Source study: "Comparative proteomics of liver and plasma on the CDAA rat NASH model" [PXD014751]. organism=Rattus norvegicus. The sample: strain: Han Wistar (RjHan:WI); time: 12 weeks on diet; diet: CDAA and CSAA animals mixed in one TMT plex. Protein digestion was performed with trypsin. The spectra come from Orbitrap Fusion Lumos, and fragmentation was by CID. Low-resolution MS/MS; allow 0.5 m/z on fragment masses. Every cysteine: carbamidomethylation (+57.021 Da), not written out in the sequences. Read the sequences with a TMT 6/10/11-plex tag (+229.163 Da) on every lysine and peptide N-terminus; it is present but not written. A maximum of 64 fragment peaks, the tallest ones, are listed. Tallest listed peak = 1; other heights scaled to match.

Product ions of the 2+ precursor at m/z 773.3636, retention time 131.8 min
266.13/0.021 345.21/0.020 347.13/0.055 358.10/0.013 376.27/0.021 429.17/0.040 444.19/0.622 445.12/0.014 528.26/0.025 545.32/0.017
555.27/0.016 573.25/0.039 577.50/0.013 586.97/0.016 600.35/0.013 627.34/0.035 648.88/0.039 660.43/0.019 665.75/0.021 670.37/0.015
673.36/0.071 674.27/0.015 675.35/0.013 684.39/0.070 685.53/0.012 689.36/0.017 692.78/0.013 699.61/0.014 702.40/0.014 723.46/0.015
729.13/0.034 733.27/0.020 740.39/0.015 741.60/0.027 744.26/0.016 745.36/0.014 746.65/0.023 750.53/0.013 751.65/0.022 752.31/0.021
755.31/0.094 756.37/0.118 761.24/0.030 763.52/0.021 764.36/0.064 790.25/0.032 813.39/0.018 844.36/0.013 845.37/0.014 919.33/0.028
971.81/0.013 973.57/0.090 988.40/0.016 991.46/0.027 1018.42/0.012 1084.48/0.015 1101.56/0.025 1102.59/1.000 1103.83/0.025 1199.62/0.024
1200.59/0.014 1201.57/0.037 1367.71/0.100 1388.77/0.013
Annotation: 347.13 (y3), 444.19 (y4), 445.12 (y4 isotope), 528.26 (b3), 573.25 (y5), 627.34 (b4), 733.27 (y6), 756.37 (b5), 764.36 (parent-H2O++), 790.25 (y7), 919.33 (y8), 973.57 (b7), 1102.59 (b8), 1199.62 (b9), 1200.59 (b9 isotope), 1367.71 (b11)
Possible identities:
1. GLQVEGCEPPAC | 0.99
Modifications: only the fixed ones
Formula: C61[13C]4H105N16[15N]O22S2
Monoisotopic mass: 1544.7166 Da
Precursor mass error: -2.6 ppm
Intensity explained: 68%
Cleavages seen: 8 of 11
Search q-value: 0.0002
Protein match: Thimet oligopeptidase (Thop1, P24155)
Observed mass: 1544.713 Da